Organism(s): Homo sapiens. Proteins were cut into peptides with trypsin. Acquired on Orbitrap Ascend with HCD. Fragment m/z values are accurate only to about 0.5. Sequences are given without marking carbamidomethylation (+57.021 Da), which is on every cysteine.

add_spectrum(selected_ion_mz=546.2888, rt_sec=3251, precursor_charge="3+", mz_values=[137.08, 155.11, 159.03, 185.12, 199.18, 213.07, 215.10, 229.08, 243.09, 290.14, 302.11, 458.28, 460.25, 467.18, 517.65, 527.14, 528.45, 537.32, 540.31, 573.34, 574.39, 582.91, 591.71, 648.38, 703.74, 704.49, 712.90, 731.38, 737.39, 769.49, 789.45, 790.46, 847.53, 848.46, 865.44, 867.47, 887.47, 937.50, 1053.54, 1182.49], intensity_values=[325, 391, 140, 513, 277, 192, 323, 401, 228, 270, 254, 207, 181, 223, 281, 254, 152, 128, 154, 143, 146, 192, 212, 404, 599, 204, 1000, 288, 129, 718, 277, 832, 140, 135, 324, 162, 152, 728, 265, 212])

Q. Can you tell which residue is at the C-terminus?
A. K = lysine.

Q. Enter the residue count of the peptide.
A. 14 residues.

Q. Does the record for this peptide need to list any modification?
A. Yes. Modification list: a heavy SILAC label on K8 and a heavy SILAC label on K14.

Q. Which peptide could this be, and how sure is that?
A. VLELEGEK(+8)GEWGFK(+8)
Est. probability: 99%

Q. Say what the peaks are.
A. 155.11 y1, 302.11 y2, 731.38 y6, 867.47 y7, 290.14 y7^3+, 1053.54 y9, 1182.49 y10, 591.71 y10^2+, 648.38 y11^2+, 712.90 y12^2+, 769.49 y13^2+, 213.07 b2, 137.08 y1-H2O, 582.91 y10-H2O^2+, 185.12 a2, 540.31 parent-H2O^3+, 159.03 Imm-W

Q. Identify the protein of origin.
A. COP9 signalosome complex subunit 2 (COPS2, P61201), residues 57 to 70.

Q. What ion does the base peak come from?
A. m/z 712.90 represents y12^2+, namely the last 12 residues (ELEGEKGEWGFK), charge 2+.

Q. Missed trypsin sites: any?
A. Zero missed sites.

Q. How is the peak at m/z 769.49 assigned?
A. The peak at m/z 769.49 is assigned to y13^2+, which represents the last 13 residues (LELEGEKGEWGFK), charge 2+.